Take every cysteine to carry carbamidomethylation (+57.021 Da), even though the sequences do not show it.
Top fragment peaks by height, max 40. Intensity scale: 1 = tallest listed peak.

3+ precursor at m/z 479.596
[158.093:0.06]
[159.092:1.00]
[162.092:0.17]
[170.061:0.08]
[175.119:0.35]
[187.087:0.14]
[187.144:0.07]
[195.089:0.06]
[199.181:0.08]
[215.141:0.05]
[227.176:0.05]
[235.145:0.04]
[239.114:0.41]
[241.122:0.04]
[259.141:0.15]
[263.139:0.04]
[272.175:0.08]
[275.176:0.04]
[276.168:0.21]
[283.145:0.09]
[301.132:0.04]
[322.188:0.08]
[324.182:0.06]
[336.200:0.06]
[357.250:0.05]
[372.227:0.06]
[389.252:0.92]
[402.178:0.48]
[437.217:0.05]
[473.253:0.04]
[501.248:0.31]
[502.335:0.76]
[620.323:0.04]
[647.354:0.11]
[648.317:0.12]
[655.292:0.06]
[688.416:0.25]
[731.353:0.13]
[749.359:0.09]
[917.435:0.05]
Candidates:
1) THYVFTWILTR (0.99)
Monoisotopic mass: 1435.7612 Da | Matched intensity: 84% | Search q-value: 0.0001 | From protein: Lipocalin/cytosolic fatty-acid binding domain-containing protein (A0A8R2R486) | Organism: Bombyx mori | Precursor neutral mass: 1435.766 Da | Order not shown by the fragments: T1-H2
Fragment annotation:
[158.093:0.06] = y1-NH3
[159.092:1.00] = imm. W
[162.092:0.17] = ?
[170.061:0.08] = ?
[175.119:0.35] = y1
[187.087:0.14] = ?
[187.144:0.07] = int(LT-CO)
[195.089:0.06] = ?
[199.181:0.08] = int(IL-CO)
[215.141:0.05] = int(LT)
[227.176:0.05] = int(IL)
[235.145:0.04] = int(YV-CO)
[239.114:0.41] = b2
[241.122:0.04] = ?
[259.141:0.15] = y2-NH3
[263.139:0.04] = int(YV)
[272.175:0.08] = ?
[275.176:0.04] = ?
[276.168:0.21] = y2
[283.145:0.09] = ?
[301.132:0.04] = int(HY)
[322.188:0.08] = ?
[324.182:0.06] = ?
[336.200:0.06] = y5-NH3^2+
[357.250:0.05] = ?
[372.227:0.06] = y3-NH3
[389.252:0.92] = y3
[402.178:0.48] = b3
[437.217:0.05] = ?
[473.253:0.04] = a4
[501.248:0.31] = b4
[502.335:0.76] = y4
[620.323:0.04] = a5
[647.354:0.11] = ?
[648.317:0.12] = b5
[655.292:0.06] = ?
[688.416:0.25] = y5
[731.353:0.13] = b6-H2O
[749.359:0.09] = b6
[917.435:0.05] = b7-H2O

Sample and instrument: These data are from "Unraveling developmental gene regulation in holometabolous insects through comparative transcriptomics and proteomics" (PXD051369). This one is from Bombyx mori. The protein sample was treated with trypsin for digestion. Instrument used: Orbitrap Exploris 480. Fragmentation used: HCD.